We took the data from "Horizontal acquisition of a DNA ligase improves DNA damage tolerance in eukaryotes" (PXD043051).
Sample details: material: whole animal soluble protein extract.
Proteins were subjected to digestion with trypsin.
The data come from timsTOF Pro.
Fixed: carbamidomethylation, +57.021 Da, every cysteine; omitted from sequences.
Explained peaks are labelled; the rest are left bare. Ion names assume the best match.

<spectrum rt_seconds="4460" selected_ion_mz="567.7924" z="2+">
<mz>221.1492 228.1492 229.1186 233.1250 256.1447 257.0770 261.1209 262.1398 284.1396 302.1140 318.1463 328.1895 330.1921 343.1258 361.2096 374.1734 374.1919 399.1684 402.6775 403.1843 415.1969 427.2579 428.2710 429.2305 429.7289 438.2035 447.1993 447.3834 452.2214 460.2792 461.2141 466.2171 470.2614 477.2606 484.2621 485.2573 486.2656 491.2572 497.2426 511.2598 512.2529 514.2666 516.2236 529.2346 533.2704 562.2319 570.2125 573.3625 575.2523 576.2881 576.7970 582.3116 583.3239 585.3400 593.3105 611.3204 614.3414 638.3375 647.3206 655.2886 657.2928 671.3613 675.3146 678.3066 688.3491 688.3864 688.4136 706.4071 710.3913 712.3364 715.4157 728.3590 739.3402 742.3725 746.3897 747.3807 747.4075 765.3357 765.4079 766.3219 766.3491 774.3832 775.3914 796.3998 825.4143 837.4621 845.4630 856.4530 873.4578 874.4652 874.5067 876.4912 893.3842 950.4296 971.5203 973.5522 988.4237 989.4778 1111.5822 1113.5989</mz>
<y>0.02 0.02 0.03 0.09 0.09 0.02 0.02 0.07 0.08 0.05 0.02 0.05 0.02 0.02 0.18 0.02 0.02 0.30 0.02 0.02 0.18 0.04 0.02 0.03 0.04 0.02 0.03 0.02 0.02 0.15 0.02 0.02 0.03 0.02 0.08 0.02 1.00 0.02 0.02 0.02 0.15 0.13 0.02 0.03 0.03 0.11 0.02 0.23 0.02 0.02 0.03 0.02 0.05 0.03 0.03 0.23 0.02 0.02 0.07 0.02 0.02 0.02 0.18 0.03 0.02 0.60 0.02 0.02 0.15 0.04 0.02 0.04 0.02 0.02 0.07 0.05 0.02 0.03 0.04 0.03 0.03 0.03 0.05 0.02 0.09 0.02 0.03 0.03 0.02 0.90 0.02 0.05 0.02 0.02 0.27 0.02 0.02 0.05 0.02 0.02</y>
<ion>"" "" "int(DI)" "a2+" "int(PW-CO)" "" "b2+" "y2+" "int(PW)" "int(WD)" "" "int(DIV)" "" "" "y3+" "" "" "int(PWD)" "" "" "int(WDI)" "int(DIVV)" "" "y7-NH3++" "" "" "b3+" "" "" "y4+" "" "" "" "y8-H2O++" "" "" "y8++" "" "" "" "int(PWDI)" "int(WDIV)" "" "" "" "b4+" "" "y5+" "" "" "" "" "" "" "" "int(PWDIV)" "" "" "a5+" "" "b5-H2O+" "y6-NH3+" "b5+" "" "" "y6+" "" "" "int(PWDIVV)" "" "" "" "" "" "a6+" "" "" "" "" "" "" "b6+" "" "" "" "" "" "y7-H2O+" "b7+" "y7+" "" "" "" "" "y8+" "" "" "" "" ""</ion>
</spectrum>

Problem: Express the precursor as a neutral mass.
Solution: Subtract 1.00728 from the m/z and multiply the result by 2: 1133.570 Da.

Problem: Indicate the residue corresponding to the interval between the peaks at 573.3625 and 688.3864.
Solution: Observed difference: 115.0239. Matching residue: aspartate (D). Residue mass: 115.0269.

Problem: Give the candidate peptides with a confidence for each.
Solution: YPWDIVVDK [almost certain]

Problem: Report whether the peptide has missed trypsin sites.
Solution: No, none.

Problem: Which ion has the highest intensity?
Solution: Ion y8++ is the peak at m/z 486.2656: the last 8 residues (PWDIVVDK), charge 2+.

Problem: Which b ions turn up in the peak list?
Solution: b2, b3, b4, b5, b6 and b7.

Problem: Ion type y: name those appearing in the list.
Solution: y2, y3, y4, y5, y6, y7 and y8.